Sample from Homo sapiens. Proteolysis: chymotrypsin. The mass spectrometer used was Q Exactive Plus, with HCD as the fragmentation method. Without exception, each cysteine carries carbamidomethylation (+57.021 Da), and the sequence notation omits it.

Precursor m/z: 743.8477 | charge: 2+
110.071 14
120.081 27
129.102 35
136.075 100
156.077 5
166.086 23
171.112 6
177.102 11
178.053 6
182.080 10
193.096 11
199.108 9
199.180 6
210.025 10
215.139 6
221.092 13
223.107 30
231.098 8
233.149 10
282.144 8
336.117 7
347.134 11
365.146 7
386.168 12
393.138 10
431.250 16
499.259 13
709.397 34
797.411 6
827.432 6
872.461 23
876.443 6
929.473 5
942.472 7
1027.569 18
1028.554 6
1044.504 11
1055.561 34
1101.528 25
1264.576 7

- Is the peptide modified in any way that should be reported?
  No.

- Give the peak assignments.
  166.086  y1 +F
223.107  y2 +G
386.168  y3 +Y
499.259  b7
709.397  b9 +PL
872.461  b10 +Y
929.473  b11 +G
1044.504  b12 +D
1101.528  b13 +G
193.096  YG-CO internal
221.092  YG internal
336.117  YGD internal
393.138  YGDG internal
120.081  imm F
136.075  imm Y

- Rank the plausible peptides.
  * KAAGGGGPLYGDGYGF (99%)

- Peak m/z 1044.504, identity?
  m/z 1044.504 is assigned as b12, that is, the first 12 residues (KAAGGGGPLYGD), charge 1+.

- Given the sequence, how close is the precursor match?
  The deviation from the calculated m/z of 743.8517 is -5.4 ppm.

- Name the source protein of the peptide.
  SRC kinase signaling inhibitor 1 (SRCIN1, Q9C0H9), residues 453 to 468.